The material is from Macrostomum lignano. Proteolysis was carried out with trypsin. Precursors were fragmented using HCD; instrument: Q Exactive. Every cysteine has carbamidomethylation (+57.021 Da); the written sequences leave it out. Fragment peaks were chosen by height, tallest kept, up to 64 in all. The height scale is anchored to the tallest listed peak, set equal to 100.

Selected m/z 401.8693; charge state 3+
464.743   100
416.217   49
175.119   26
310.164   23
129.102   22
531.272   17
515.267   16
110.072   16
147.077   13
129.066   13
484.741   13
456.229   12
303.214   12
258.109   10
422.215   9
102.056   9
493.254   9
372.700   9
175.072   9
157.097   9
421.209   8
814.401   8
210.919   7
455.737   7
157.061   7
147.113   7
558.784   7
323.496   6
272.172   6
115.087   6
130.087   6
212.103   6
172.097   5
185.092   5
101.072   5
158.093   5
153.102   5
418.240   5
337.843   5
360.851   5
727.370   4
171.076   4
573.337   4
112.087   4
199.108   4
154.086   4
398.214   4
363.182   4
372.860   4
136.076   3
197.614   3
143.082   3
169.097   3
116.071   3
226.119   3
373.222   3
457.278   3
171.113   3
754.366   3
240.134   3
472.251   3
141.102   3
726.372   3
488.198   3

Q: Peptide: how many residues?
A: 12 residues in total.

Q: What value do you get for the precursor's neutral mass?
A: A neutral mass of 1202.586 Da follows from (m/z − 1.00728) × 3.

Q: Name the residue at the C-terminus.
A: R, that is, arginine.

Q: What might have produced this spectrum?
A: {"SSTPSGRPAGMR": 0.99}

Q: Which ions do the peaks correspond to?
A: 464.743 = y9++, 416.217 = y8++, 175.119 = y1, 310.164 = y9+++, 531.272 = y5, 515.267 = y10++, 147.077 = a2, 129.066 = int. AG, 456.229 = y9-NH3++, 258.109 = b3-H2O, 372.700 = y7++, 175.072 = b2, 157.097 = int. PS-CO, 421.209 = b9++, 814.401 = y8-NH3, 455.737 = y9-H2O++, 157.061 = b2-H2O, 558.784 = y11++, 185.092 = int. PS, 101.072 = int. AG-CO, 158.093 = y1-NH3, 727.370 = y7-NH3, 112.087 = Imm-R-NH3, 199.108 = int. TP, 398.214 = int. PSGR, 363.182 = y3, 372.860 = y11+++, 169.097 = int. PA, 226.119 = int. PAG, 171.113 = int. TP-CO, 141.102 = int. PA-CO